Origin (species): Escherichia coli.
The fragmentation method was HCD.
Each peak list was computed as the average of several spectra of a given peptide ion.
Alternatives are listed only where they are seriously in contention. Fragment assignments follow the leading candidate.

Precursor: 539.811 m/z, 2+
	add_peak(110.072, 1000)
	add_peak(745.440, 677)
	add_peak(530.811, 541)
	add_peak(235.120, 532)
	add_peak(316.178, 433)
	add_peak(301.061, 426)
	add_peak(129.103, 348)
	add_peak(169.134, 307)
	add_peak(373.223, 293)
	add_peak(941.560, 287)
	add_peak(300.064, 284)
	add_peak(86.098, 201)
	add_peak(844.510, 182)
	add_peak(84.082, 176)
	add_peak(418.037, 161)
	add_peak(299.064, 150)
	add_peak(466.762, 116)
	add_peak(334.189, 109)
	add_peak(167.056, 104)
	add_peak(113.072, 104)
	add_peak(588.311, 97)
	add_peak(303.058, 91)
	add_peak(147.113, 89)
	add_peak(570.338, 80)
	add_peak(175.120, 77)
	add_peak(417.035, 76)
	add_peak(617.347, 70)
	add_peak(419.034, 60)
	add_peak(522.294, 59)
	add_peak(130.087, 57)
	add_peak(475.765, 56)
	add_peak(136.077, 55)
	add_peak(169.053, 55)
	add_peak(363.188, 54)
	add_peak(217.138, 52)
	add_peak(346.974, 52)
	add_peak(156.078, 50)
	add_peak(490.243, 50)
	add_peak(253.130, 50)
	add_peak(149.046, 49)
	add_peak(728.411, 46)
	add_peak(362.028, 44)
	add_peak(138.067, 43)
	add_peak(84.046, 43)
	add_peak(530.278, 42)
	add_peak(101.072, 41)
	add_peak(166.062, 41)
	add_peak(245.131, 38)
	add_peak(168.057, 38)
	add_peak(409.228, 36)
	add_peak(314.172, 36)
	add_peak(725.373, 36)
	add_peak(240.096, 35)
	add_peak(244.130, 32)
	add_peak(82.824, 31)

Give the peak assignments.
147.113 y(1) +K | 745.440 y(6) | 373.223 y(6)^2 | 844.510 y(7) +V | 941.560 y(8) +P | 235.120 b(2) +HP | 334.189 b(3) +V | 466.762 b(8)^2 | 129.103 y(1)-18 | 130.087 y(1)-17 | 728.411 y(6)-17 | 316.178 b(3)-18 | 409.228 b(7)-18^2 | 530.811 p-18^2 | 217.138 internal PF-28 | 245.131 internal PF | 84.082 Imm-K-17 | 110.072 Imm-H

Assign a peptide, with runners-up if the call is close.
HPVPFTRPK
Est. probability: 0.98

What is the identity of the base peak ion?
Peak at m/z 110.072, assigned Imm-H: the immonium ion of histidine.

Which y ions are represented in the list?
y1, y6, y7 and y8.

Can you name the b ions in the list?
b2, b3 and b8.